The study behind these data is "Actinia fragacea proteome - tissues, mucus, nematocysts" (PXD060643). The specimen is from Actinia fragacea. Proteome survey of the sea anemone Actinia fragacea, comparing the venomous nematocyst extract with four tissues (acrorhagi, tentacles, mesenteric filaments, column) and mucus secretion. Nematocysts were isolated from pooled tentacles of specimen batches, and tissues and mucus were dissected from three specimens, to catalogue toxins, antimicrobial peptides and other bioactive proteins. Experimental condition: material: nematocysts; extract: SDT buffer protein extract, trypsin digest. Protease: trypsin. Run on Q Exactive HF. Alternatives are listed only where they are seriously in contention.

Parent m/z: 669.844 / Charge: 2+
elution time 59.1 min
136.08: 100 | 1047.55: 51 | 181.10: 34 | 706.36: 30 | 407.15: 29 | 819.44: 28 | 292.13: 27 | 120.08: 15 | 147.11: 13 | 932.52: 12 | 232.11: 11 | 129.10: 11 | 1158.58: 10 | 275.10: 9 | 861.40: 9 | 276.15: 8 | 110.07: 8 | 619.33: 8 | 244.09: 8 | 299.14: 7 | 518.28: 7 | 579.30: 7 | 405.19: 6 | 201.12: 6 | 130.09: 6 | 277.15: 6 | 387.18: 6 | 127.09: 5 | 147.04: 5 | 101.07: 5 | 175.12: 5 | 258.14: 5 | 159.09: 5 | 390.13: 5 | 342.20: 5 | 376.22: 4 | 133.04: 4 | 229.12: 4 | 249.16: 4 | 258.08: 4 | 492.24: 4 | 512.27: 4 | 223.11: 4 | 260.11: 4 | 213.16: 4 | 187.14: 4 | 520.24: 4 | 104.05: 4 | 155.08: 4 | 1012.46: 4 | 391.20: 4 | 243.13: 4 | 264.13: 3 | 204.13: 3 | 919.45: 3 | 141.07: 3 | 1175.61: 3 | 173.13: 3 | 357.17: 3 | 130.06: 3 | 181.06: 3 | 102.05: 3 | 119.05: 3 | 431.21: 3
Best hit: YQDILSTLEEK (prob. 99%)
Molecular formula: C59H95N13O22
Calculated monoisotopic mass: 1337.6715 Da
Share of listed intensity explained: 70%
Bond coverage: 10 of 10
Protein: Large ribosomal subunit protein uL13 (LOC116306645, A0A6P8IZI8)
Measured neutral mass: 1337.673 Da
Fragment matches:
147.11	y1
276.15	y2
405.19	y3
518.28	y4
619.33	y5
706.36	y6
819.44	y7
932.52	y8
1047.55	y9
1175.61	y10
292.13	b2
407.15	b3
520.24	b4
129.10	y1-H2O
130.09	y1-NH3
258.14	y2-H2O
387.18	y3-H2O
1158.58	y10-NH3
579.30	y10-H2O 2+
275.10	b2-NH3
390.13	b3-NH3
264.13	a2
492.24	a4
173.13	LS-CO internal
201.12	LS internal
229.12	DI internal
243.13	LE internal
244.09	QD internal
342.20	DIL internal
357.17	QDI internal
431.21	STLE internal
101.07	imm(Q)
102.05	imm(E)
136.08	imm(Y)